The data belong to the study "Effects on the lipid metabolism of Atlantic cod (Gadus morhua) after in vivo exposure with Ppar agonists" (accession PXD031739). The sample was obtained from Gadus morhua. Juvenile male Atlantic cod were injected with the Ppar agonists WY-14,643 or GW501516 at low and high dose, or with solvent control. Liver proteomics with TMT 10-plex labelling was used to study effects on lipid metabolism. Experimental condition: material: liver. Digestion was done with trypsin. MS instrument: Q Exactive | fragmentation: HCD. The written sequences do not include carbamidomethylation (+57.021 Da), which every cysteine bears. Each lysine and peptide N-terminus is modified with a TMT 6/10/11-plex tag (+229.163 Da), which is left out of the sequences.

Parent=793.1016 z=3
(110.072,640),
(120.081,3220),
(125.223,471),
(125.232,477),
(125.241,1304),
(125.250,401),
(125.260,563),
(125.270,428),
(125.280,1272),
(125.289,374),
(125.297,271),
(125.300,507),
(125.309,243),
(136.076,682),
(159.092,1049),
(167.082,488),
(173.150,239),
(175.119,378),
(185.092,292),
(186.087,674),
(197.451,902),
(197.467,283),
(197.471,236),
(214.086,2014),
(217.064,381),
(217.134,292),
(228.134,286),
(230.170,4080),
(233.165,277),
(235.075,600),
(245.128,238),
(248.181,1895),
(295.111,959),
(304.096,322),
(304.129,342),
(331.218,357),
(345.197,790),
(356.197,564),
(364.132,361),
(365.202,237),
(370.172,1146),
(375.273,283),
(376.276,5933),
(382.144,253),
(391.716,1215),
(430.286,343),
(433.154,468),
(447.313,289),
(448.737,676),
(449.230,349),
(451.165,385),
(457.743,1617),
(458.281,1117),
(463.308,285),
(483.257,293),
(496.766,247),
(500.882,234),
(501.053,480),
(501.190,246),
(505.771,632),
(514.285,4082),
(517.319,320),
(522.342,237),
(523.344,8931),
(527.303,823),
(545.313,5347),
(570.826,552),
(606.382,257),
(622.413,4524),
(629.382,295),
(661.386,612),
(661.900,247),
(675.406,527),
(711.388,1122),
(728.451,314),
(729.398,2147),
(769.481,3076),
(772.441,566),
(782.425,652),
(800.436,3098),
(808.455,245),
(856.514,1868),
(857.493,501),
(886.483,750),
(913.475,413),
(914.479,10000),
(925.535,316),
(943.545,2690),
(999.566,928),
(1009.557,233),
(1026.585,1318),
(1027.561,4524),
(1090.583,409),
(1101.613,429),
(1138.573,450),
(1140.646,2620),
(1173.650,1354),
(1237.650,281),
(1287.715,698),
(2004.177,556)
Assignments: 376.276 -> y1, 523.344 -> y2, 622.413 -> y3, 769.481 -> y4, 856.514 -> y5, 943.545 -> y6, 1090.583 -> y7, 1237.650 -> y8, 345.197 -> b1, 458.281 -> b2, 545.313 -> b3, 729.398 -> b5, 800.436 -> b6, 914.479 -> b7, 1027.561 -> b8, 1140.646 -> b9, 1287.715 -> b10, 925.535 -> y6-H2O, 1026.585 -> y7-CH4SO, 1173.650 -> y8-CH4SO, 527.303 -> b3-H2O, 711.388 -> b5-H2O, 782.425 -> b6-H2O, 1009.557 -> b8-H2O, 430.286 -> a2, 517.319 -> a3, 772.441 -> a6, 886.483 -> a7, 999.566 -> a8, 167.082 -> internal SP-H2O, 185.092 -> internal SP, 186.087 -> internal AN, 217.064 -> internal M(ox)S-H2O, 228.134 -> internal NL, 235.075 -> internal M(ox)S, 295.111 -> internal FM(ox), 364.132 -> internal FM(ox)S-H2O, 370.172 -> internal PSAN, 382.144 -> internal FM(ox)S, 483.257 -> internal PSANL, 120.081 -> imm. F, 230.170 -> whole tag
Call: DLSPSANLLFM(ox)SSFVFK
Confidence: almost certain, 99%
Alternative assignments: none
Precursor mass error: +1.0 ppm
Matched intensity: 70%
Bond coverage: 15 of 16
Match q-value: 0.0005
Protein match: Angiotensinogen (AGT, A0A8C4ZSL9)
Taxon: Gadus morhua
Stretches of unproven order: P4-S5